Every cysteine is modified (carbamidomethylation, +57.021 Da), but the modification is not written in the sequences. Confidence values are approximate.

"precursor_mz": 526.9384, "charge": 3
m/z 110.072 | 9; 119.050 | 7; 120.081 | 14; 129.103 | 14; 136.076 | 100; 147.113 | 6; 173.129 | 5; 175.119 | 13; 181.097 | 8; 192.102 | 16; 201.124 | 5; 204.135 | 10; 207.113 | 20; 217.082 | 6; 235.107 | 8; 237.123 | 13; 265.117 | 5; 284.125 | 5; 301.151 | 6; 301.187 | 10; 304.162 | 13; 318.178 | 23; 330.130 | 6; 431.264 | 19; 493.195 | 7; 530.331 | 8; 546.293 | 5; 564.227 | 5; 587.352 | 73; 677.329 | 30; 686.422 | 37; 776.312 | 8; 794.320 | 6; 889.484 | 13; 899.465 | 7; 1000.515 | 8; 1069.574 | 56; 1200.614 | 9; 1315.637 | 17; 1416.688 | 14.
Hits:
1. AYEEAETVVGVINGK, probability 0.99
Modifications: none
Elemental formula: C69H111N17O25
Precursor error: -0.2 ppm
Explained intensity: 57%
Backbone bonds with an ion: 11 of 14
Taxon: Enterobacter cloacae
Neutral mass: 1577.793 Da
Order not shown by the fragments: A1-Y2, E6-T7
Peak annotations:
m/z 147.113: y1
m/z 204.135: y2
m/z 318.178: y3
m/z 431.264: y4
m/z 530.331: y5
m/z 587.352: y6
m/z 686.422: y7
m/z 235.107: b2
m/z 493.195: b4
m/z 564.227: b5
m/z 794.320: b7
m/z 129.103: y1-H2O
m/z 301.151: y3-NH3
m/z 776.312: b7-H2O
m/z 207.113: a2
m/z 173.129: int(TV-CO)
m/z 201.124: int(TV)
m/z 330.130: int(EEA)
m/z 136.076: immonium Y

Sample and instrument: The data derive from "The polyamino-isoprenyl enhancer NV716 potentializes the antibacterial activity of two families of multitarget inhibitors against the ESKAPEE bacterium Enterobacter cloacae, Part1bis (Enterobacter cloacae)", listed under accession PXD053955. The sample under study is from Enterobacter cloacae. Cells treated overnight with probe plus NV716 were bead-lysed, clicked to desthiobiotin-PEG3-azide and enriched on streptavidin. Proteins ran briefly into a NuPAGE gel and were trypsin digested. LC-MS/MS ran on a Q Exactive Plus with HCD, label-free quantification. Sample conditions: strain: ATCC 23355; material: cell lysate; extract: streptavidin enrichment of click-labelled proteins. Cleaved with trypsin. MS instrument: Q Exactive Plus. These are deconvoluted peaks, so an ion of higher charge, the precursor included, can appear at its 1+ m/z.